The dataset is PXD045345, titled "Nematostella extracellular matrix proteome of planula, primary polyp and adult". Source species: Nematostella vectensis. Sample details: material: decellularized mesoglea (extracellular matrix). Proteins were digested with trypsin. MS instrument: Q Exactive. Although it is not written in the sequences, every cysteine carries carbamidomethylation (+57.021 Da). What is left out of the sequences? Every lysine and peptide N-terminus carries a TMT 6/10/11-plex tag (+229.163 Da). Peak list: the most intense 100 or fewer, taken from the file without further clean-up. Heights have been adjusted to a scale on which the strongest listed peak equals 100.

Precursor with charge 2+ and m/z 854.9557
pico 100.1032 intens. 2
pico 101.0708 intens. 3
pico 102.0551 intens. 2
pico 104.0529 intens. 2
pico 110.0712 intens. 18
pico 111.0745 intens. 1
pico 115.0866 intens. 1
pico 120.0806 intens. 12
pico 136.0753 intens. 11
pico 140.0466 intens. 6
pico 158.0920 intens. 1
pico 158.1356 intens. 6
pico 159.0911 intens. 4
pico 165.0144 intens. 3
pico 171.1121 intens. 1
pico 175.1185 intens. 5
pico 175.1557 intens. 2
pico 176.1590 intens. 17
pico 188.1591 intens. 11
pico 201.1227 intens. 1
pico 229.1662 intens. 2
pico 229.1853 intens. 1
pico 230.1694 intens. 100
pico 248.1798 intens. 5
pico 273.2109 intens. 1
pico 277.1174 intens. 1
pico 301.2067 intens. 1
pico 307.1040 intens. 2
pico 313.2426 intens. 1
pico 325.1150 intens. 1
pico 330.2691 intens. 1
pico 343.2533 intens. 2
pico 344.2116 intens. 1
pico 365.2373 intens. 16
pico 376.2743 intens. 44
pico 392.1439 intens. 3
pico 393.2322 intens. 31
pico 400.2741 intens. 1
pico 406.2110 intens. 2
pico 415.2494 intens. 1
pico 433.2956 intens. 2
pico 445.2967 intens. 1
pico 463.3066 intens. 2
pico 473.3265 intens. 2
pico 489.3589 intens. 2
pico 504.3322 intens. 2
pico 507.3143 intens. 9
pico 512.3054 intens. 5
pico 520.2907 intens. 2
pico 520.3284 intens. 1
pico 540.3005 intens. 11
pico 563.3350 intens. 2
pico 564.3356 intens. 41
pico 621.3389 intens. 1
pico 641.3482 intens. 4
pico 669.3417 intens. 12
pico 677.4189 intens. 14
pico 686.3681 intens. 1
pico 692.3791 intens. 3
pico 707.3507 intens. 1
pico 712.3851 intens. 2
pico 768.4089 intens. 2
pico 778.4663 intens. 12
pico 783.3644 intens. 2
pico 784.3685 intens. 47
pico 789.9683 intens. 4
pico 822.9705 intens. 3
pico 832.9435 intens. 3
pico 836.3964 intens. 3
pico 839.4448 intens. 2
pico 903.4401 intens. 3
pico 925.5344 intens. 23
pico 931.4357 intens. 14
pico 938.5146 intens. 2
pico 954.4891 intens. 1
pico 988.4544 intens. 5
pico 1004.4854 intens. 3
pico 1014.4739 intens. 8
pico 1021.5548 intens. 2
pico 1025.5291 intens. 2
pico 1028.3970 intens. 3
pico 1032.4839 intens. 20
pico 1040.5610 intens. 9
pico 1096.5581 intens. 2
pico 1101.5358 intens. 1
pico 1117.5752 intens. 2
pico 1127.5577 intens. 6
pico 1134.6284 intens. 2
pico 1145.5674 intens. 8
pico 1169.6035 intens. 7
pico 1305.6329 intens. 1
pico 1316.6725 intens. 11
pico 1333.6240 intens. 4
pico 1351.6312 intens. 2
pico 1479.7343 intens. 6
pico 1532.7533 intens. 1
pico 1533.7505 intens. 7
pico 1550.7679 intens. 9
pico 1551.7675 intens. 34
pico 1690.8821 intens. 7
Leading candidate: YFEDFTIGMK
Estimated confidence: 0.99
Modifications: only the fixed ones | Molecular formula: C75[13C]8H123N13[15N]2O21S | Theoretical neutral mass: 1707.8948 Da | Precursor mass error: +1.2 ppm | Share of listed intensity explained: 68% | Organism: Nematostella vectensis | Measured neutral mass: 1707.897 Da
Explained peaks: 376.2743 y1, 507.3143 y2, 564.3356 y3, 677.4189 y4, 778.4663 y5, 925.5344 y6, 1040.5610 y7, 1169.6035 y8, 1316.6725 y9, 393.2322 b1, 540.3005 b2, 669.3417 b3, 784.3685 b4, 931.4357 b5, 1032.4839 b6, 1145.5674 b7, 1333.6240 b9, 1014.4739 b6-H2O, 1127.5577 b7-H2O, 365.2373 a1, 512.3054 a2, 641.3482 a3, 903.4401 a5, 1004.4854 a6, 1117.5752 a7, 1305.6329 a9, 171.1121 internal IG, 277.1174 internal FE, 392.1439 internal FED, 102.0551 imm. E, 104.0529 imm. M, 120.0806 imm. F, 136.0753 imm. Y, 230.1694 whole tag